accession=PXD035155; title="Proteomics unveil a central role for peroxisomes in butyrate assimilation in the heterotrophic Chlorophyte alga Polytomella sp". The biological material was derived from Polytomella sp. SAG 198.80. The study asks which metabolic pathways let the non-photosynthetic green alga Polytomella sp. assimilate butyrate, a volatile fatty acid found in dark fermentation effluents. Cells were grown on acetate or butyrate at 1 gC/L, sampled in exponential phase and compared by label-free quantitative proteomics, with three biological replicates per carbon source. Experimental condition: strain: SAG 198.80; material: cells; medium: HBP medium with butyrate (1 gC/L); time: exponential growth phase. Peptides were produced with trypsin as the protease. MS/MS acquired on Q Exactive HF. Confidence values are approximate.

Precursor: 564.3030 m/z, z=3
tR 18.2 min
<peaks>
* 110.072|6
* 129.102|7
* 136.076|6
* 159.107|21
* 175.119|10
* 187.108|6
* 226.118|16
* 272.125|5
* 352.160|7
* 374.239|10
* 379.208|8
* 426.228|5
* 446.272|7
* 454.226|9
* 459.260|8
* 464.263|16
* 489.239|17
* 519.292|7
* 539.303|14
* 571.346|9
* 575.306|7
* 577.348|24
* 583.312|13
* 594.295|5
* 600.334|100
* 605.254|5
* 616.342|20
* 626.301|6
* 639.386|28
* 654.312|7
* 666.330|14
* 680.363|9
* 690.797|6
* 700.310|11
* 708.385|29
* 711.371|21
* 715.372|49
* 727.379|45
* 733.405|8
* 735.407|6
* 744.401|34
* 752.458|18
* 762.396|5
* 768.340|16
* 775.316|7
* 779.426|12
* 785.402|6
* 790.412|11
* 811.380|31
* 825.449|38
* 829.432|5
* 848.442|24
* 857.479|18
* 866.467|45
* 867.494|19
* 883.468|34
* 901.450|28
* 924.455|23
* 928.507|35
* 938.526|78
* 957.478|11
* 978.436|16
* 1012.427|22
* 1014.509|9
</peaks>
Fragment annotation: 175.119 = y1; 489.239 = y4; 626.301 = y5; 811.380 = y7; 924.455 = y8; 454.226 = y8-NH3++; 110.072 = imm(H)
First choice: IAAGVGANLIGQHAQDR (90%)
Modifications: none
Precursor mass error: -2.3 ppm
Share of listed intensity explained: 9%
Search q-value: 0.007
Order not fixed by the main ion series: I1-L9, G11-Q12, A14-D16